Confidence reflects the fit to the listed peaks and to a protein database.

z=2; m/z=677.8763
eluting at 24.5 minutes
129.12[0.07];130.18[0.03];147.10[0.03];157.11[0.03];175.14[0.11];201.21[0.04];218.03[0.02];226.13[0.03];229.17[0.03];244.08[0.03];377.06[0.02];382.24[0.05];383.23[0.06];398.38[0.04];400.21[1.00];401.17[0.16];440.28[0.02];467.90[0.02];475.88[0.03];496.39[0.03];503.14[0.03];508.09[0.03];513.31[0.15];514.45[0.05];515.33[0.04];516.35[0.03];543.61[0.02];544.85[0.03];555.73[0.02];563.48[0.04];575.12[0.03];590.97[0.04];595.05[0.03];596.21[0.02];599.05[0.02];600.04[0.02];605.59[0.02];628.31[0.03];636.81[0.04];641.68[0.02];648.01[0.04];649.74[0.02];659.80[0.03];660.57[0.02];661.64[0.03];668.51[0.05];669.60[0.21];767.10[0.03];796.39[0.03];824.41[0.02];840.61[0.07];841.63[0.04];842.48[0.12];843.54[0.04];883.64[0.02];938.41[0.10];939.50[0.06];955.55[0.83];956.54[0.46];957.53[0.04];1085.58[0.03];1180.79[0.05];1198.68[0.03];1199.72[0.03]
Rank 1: RIKDVVEDPQR
How sure: confident
Monoisotopic mass: 1353.7365 Da
Precursor error: +1.2 ppm
Share of listed intensity explained: 71%
Bond coverage: 7 of 10
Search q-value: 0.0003
Neutral mass: 1353.738 Da
Fragment ions:
129.12[0.07] a1;130.18[0.03] none;147.10[0.03] none;157.11[0.03] y1-H2O;175.14[0.11] y1;201.21[0.04] none;218.03[0.02] none;226.13[0.03] none;229.17[0.03] none;244.08[0.03] none;377.06[0.02] none;382.24[0.05] y3-H2O;383.23[0.06] y3-NH3;398.38[0.04] b3;400.21[1.00] y3;401.17[0.16] y3+i;440.28[0.02] none;467.90[0.02] none;475.88[0.03] none;496.39[0.03] b4-NH3;503.14[0.03] none;508.09[0.03] none;513.31[0.15] b4;514.45[0.05] b4+i;515.33[0.04] y4;516.35[0.03] none;543.61[0.02] none;544.85[0.03] none;555.73[0.02] none;563.48[0.04] none;575.12[0.03] none;590.97[0.04] none;595.05[0.03] none;596.21[0.02] none;599.05[0.02] none;600.04[0.02] none;605.59[0.02] none;628.31[0.03] none;636.81[0.04] none;641.68[0.02] none;648.01[0.04] none;649.74[0.02] none;659.80[0.03] none;660.57[0.02] none;661.64[0.03] none;668.51[0.05] none;669.60[0.21] none;767.10[0.03] none;796.39[0.03] none;824.41[0.02] y7-H2O;840.61[0.07] b7;841.63[0.04] b7+i;842.48[0.12] y7;843.54[0.04] y7+i;883.64[0.02] none;938.41[0.10] b8-NH3;939.50[0.06] none;955.55[0.83] b8;956.54[0.46] b8+i;957.53[0.04] none;1085.58[0.03] y9;1180.79[0.05] none;1198.68[0.03] y10;1199.72[0.03] none

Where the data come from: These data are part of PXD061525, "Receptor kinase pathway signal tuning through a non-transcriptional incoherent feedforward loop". The material is from Arabidopsis thaliana. Conditions of this sample: treatment: CLE45 peptide; material: seedlings; dose: 20 nM; time: 2 h treatment; extract: anti-GFP immunoprecipitate, MAKR5 gel band 60-100 kDa. Protein digestion was performed with trypsin. The instrument in this experiment was Orbitrap Fusion. Expect fragment mass errors of up to 0.5 m/z.